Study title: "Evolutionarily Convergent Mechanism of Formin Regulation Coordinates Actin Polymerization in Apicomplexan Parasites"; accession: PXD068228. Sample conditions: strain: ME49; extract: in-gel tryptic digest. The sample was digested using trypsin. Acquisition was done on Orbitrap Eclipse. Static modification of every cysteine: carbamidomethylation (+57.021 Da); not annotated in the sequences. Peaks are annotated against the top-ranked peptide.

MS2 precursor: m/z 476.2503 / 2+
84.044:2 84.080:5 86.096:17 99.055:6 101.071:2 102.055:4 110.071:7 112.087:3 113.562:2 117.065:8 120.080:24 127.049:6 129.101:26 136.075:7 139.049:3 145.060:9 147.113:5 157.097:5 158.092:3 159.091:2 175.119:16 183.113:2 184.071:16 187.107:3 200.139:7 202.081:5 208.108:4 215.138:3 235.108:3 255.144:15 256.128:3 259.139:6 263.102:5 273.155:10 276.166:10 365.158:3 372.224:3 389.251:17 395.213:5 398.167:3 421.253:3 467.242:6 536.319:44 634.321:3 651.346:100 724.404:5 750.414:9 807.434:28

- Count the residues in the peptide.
  It contains 9 residues.

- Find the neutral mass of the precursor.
  Multiplying (m/z − 1.00728) by 2 gives a neutral mass of 950.486 Da.

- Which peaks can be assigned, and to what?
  [(86.096, "Imm-L/I"), (112.087, "Imm-R-NH3"), (117.065, "a2"), (120.080, "Imm-F"), (127.049, "b2-H2O"), (129.101, "int GV-CO"), (145.060, "b2"), (157.097, "int GV"), (158.092, "y1-NH3"), (175.119, "y1"), (184.071, "b3-H2O"), (202.081, "b3"), (215.138, "int LT"), (235.108, "int DF-CO"), (259.139, "y2-NH3"), (263.102, "int DF"), (276.166, "y2"), (372.224, "y3-NH3"), (389.251, "y3"), (395.213, "y7-H2O++"), (398.167, "b5-H2O"), (467.242, "precursor-H2O++"), (536.319, "y4"), (634.321, "y5-NH3"), (651.346, "y5"), (750.414, "y6"), (807.434, "y7")]

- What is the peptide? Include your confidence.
  GSGVDFLTR
Match confidence: 99%

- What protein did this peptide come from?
  Arginyl-tRNA synthetase (TGME49_270690, S8GIW4), residues 1100 to 1108.

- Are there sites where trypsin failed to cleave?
  Zero missed sites.

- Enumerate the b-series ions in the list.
  b2 and b3.

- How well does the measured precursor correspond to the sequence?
  Taking 476.2483 as the calculated m/z, the error equals +4.1 ppm.